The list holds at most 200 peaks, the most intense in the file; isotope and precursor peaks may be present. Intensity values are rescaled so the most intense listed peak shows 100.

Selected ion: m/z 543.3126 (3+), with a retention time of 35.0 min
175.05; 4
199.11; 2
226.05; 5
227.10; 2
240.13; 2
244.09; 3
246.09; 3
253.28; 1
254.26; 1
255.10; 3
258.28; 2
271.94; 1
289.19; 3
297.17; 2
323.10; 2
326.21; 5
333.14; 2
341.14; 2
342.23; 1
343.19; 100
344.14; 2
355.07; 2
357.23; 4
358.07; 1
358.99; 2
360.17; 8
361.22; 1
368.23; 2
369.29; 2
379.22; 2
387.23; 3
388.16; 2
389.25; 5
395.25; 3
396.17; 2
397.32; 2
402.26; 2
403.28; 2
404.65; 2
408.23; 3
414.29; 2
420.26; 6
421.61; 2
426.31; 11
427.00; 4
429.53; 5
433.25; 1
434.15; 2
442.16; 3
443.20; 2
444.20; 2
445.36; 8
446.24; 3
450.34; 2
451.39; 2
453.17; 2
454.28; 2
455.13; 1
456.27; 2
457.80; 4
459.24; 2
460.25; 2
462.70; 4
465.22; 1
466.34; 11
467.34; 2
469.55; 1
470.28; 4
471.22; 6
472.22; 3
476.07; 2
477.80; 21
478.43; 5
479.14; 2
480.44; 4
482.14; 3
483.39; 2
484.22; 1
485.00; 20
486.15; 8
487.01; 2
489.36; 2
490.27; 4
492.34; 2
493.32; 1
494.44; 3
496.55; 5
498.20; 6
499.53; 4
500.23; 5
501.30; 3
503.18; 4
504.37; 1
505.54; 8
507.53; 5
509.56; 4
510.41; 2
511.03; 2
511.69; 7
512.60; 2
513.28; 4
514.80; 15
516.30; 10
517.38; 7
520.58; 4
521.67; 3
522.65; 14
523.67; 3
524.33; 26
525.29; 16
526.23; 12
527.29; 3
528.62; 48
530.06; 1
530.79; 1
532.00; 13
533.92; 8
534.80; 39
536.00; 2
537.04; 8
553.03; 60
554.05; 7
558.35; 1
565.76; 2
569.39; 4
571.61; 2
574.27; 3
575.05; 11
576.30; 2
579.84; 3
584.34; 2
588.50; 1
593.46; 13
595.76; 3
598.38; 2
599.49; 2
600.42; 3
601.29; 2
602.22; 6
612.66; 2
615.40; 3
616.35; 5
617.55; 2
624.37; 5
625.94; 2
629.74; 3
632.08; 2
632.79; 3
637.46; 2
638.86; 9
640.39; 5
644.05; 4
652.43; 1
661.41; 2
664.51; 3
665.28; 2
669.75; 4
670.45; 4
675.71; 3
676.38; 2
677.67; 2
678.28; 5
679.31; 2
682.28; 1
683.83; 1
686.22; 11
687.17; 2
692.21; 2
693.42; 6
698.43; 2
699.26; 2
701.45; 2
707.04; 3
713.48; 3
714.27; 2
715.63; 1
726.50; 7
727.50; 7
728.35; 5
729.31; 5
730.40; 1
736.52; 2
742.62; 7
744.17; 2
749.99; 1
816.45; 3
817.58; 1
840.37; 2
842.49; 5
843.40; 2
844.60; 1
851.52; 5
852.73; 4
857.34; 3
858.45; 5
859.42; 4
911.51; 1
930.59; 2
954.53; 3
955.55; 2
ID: TRHEPRPGVQPVVR
Probability correct: 95%
Other contenders: none
Theoretical neutral mass: 1626.9067 Da; Precursor error: +5.7 ppm; Share of listed intensity explained: 13%; Cleavages seen: 6 of 13; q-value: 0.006; Residues whose order the peaks leave open: T1-R2, P5-R6, P7-G8, V9-Q10, P11-R14
Fragment ions:
b3: 395.25
y8++: 426.31
b8++: 466.34
y4: 470.28
b4: 524.33
y10++: 553.03
y12++: 686.22
y8: 851.52

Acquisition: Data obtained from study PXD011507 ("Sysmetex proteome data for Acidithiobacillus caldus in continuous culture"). Species: Acidithiobacillus caldus. Experimental condition: strain: DSM 8584; genome: GCF_000175575.2; setting: axenic continuous culture, 38 °C; medium: Mackintosh basal salt medium with 5 mM potassium tetrathionate, pH 2.0. Enzyme: trypsin. Acquired on LTQ Orbitrap Elite with CID. Fragment tolerance: 0.5 m/z.